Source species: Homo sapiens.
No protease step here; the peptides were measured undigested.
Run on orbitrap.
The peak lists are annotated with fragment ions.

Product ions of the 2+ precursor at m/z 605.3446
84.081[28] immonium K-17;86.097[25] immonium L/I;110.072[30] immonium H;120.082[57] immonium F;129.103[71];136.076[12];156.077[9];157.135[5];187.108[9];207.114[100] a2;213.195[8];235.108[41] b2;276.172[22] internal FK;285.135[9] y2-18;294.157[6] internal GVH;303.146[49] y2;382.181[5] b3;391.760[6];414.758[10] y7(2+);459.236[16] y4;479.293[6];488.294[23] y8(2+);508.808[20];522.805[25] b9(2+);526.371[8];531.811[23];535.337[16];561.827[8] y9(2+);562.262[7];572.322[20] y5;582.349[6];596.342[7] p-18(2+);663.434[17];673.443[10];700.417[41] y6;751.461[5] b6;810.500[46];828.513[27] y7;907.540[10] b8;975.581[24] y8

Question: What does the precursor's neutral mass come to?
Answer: 1208.675 Da [(m/z − 1.00728) × 2].

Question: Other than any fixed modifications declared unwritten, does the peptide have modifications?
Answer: No, nothing to report.

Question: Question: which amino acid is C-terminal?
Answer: Residue: phenylalanine (F).

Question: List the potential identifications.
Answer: {"SFFKKIGVHF": 0.99}

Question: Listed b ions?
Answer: b2, b3, b6, b8 and b9.

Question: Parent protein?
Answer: Cytosolic iron-sulfur assembly component 3 (CIAO3, Q9H6Q4), residues 141 to 150.

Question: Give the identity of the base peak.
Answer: m/z 207.114 is assigned as a2, that is, the first 2 residues (SF), charge 1+, minus CO.

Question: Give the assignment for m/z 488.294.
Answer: The identity of the m/z 488.294 peak is y8(2+): the last 8 residues (FKKIGVHF), charge 2+.